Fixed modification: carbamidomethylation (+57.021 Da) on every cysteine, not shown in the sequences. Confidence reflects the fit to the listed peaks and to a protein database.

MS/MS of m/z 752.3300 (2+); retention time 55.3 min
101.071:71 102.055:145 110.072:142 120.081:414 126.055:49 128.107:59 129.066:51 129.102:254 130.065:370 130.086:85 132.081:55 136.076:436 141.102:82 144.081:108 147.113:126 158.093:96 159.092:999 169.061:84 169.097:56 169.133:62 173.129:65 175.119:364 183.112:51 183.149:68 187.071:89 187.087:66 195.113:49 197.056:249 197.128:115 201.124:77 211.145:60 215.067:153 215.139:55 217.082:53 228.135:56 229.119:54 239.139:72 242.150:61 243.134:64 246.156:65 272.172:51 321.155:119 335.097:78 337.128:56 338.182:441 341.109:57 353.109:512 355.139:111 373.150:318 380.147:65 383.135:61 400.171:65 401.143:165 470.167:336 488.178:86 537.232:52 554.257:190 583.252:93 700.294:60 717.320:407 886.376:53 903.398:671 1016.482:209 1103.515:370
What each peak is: y1 +R 175.12 | y2 +Y 338.18 | y4 +SE 554.26 | y5 +Y 717.32 | y6 +W 903.40 | y7 +L 1016.48 | y8 +S 1103.52 | b2 +(ac)-DG 215.07 | b3 +W 401.14 | b4 +S 488.18 | y1-NH3 158.09 | y2-NH3 321.16 | y4-NH3 537.23 | y5-NH3 700.29 | y6-NH3 886.38 | b2-H2O 197.06 | b3-H2O 383.14 | b4-H2O 470.17 | b5-H2O 583.25 | a2 187.07 | a3 373.15 | internal SL-CO 173.13 | internal SL-H2O 183.11 | internal SL 201.12 | internal SE 217.08 | internal YSE 380.15 | E immonium 102.06 | Y immonium 136.08 | W immonium 159.09
Top hit: (ac)-DGWSLWYSEYR (99%)
Calculated mass: 1502.6466 Da | Share of listed intensity explained: 63% | Cleavages seen: 8 of 10 | Observed mass: 1502.645 Da

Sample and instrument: The biological material was derived from Homo sapiens. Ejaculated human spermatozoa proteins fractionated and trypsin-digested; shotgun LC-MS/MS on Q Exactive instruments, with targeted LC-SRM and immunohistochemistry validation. The sample: material: ejaculated spermatozoa. Proteins were digested with trypsin. For these spectra the fragmentation method was HCD.